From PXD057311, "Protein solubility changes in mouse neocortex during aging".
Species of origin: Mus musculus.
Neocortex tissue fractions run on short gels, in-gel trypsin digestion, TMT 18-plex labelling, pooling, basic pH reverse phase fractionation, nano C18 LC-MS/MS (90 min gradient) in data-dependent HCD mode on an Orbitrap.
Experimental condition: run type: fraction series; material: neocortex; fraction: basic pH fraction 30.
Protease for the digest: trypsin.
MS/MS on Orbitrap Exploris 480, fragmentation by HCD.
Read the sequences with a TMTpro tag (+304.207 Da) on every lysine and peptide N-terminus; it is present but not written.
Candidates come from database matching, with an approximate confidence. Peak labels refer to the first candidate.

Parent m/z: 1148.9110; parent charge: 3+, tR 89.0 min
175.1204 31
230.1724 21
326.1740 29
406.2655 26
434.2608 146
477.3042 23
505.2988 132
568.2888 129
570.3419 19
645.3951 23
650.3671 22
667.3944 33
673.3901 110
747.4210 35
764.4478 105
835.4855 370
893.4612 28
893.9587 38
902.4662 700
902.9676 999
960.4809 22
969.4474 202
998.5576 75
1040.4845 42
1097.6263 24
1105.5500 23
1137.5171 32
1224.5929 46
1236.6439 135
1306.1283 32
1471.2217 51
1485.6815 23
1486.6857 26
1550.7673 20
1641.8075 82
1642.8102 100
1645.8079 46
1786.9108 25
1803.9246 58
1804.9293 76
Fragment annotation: 175.1204 (y1), 326.1740 (int PLD), 406.2655 (a1), 434.2608 (b1), 477.3042 (a2), 505.2988 (b2), 568.2888 (int PRAGAD), 570.3419 (y6), 645.3951 (a4), 650.3671 (y7-NH3), 667.3944 (y7), 673.3901 (b4), 747.4210 (y8-NH3), 764.4478 (y8), 835.4855 (y9), 893.4612 (y20-H2O 2+), 893.9587 (y20-NH3 2+), 902.4662 (y20 2+), 902.9676 (y20 2+ M+1), 998.5576 (b7), 1097.6263 (b8), 1236.6439 (y14), 1550.7673 (y18), 1641.8075 (b14), 1642.8102 (b14 M+1), 1786.9108 (y20-NH3), 1803.9246 (y20), 1804.9293 (y20 M+1)
Candidates:
  EAPAPLDVAGGEDDPRAGADAASGDAPPPALGGR (high)
Elemental formula: C139[13C]7H231N41[15N]2O53 | Calculated mass: 3443.6878 Da | Error: +6.8 ppm | Intensity explained: 86% | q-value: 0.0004 | Protein: Inactive phospholipase C-like protein 1 (Plcl1, Q3USB7)